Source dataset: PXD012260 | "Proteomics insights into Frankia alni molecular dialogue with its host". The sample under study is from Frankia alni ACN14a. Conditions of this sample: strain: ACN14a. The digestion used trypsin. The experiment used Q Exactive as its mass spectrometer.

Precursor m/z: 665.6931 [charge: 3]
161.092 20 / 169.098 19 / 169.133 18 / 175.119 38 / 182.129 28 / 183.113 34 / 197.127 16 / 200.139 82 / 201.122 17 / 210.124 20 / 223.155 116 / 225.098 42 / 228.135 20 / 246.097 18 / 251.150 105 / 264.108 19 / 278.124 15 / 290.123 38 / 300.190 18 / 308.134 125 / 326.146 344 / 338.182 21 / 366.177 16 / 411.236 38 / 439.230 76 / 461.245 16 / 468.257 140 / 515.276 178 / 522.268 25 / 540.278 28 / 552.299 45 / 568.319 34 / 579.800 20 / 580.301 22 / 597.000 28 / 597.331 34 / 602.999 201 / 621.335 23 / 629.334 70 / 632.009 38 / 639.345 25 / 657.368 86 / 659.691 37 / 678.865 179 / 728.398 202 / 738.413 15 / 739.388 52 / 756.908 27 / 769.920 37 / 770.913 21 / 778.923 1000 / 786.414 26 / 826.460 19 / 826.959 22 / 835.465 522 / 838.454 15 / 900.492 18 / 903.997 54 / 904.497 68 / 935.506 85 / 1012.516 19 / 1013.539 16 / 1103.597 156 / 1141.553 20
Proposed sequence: TSHITVVVESREPVSAAGR - 0.99
Modified residues: none | Formula: C84H143N27O29 | Theoretical neutral mass: 1994.0545 Da | Error: +1.5 ppm | Explained intensity: 81% | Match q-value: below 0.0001 | Organism: Frankia alni | Observed mass: 1994.057 Da | Residues whose order the peaks leave open: S10-R11, P13-V14, S15-G18
Matched peaks:
175.119,y1 +R
461.245,y5
657.368,y7 +PV
786.414,y8 +E
515.276,y10^2 +SR
579.800,y11^2 +E
629.334,y12^2 +V
678.865,y13^2 +V
728.398,y14^2 +V
778.923,y15^2 +T
835.465,y16^2 +I
903.997,y17^2 +H
602.999,y17^3
632.009,y18^3 +S
326.146,b3 +TSH
439.230,b4 +I
540.278,b5 +T
639.345,b6 +V
738.413,b7 +V
1012.516,y10-NH3
1141.553,y11-NH3
769.920,y15-H2O^2
826.460,y16-H2O^2
826.959,y16-NH3^2
308.134,b3-H2O
522.268,b5-H2O
621.335,b6-H2O
161.092,a2
411.236,a4
659.691,p-H2O^3
169.133,int PV-CO
183.113,int TV-H2O
197.127,int PV
201.122,int TV
223.155,int HI-CO
225.098,int SH
251.150,int HI
300.190,int TVV
338.182,int SHI
580.301,y11^2 M+1
904.497,y17^2 M+1